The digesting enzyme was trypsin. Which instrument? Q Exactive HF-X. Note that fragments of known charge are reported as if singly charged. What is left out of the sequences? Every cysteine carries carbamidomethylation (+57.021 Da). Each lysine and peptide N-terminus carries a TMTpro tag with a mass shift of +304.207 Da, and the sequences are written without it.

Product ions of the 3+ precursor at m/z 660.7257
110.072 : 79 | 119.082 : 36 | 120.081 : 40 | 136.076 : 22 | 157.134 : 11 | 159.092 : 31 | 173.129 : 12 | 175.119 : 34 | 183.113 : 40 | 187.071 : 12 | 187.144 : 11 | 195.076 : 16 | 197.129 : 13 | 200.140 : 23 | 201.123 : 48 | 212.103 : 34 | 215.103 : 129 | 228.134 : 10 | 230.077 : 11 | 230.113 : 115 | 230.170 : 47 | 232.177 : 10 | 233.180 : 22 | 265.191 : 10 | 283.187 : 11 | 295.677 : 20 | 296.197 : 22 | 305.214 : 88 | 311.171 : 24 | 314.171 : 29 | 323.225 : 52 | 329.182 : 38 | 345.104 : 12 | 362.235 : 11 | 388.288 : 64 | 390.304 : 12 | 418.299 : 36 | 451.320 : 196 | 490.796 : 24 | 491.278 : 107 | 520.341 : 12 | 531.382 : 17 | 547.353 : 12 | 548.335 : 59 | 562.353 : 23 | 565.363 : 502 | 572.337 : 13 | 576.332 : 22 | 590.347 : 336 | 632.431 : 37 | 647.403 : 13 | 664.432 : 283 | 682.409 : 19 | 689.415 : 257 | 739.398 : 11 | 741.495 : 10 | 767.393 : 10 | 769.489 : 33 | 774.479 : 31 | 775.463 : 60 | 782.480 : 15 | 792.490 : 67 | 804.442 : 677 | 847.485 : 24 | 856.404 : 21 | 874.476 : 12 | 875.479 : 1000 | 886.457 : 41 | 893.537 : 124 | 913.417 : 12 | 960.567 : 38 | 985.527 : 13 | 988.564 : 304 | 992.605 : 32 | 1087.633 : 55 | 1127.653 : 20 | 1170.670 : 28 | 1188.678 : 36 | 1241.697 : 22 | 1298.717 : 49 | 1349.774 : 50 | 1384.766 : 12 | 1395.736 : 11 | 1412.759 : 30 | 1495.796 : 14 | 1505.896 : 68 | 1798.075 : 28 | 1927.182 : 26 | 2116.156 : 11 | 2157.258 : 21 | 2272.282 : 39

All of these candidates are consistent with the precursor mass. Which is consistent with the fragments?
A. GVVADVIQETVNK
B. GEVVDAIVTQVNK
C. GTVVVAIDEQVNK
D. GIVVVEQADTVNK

Candidate B.

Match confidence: 99%
Ion assignments:
int VT-CO 173.129
int VT-H2O 183.113
int DA 187.071
int QV-CO 200.140
int VT 201.123
int TQ-H2O 212.103
int VD 215.103
int QV 228.134
int TQ 230.113
y2^2 283.187
intact tag 305.214
int VTQ-H2O 311.171
int VVD 314.171
int VTQ 329.182
b1 362.235
y1 451.320
b2 491.278
y2-H2O 547.353
y2-NH3 548.335
a3 562.353
y2 565.363
b3-H2O 572.337
b3 590.347
y3-NH3 647.403
y3 664.432
b4 689.415
y4-H2O 774.479
y4-NH3 775.463
y4 792.490
b5 804.442
a6 847.485
b6 875.479
y5 893.537
a7 960.567
b7 988.564
y6 992.605
b8 1087.633
b9-H2O 1170.670
b9 1188.678
b10-H2O 1298.717